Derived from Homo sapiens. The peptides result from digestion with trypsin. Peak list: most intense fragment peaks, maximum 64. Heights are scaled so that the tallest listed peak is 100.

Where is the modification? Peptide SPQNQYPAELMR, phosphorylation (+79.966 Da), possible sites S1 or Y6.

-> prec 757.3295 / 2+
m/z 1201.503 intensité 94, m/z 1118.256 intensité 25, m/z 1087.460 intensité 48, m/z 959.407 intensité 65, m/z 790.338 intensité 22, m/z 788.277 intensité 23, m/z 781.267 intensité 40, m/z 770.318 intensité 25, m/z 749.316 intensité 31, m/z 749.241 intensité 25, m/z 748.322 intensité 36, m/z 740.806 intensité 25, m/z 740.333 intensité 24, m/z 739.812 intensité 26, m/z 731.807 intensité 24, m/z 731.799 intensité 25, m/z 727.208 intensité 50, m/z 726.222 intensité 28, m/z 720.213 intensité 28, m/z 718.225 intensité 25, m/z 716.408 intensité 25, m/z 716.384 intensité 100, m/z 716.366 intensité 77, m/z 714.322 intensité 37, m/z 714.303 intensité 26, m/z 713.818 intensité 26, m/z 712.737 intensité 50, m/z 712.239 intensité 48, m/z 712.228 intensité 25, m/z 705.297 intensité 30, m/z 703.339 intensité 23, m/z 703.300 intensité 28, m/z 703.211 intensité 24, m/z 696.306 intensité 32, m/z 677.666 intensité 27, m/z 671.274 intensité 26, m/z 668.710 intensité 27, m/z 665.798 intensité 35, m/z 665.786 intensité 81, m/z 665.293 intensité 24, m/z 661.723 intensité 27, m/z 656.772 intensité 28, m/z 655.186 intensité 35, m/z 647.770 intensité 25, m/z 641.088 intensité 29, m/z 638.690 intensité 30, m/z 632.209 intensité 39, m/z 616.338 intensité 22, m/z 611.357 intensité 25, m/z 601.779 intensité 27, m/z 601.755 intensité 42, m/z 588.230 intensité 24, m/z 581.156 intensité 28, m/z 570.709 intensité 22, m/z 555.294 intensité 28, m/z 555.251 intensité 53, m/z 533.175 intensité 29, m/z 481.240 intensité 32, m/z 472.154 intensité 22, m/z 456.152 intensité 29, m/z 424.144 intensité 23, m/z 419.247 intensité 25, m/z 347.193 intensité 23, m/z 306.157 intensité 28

Placement on Y6 fits b5 at 555.251, y7 at 959.407 and y9 at 1201.503; placement on S1 does not. Localized to Y6: SPQNQY[Phospho]PAELMR.

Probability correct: 0.99
Interpreted peaks: 306.16: y2 | 419.25: y3 | 555.25: b5 | 656.77: y10-NH3++ | 665.29: y10++ | 665.80: y10++ isotope | 705.30: y11-NH3++ | 713.82: y11++ | 714.32: y11++ isotope | 716.38: y6 | 748.32: p-H2O++ | 781.27: b6-NH3 | 959.41: y7 | 1087.46: y8 | 1201.50: y9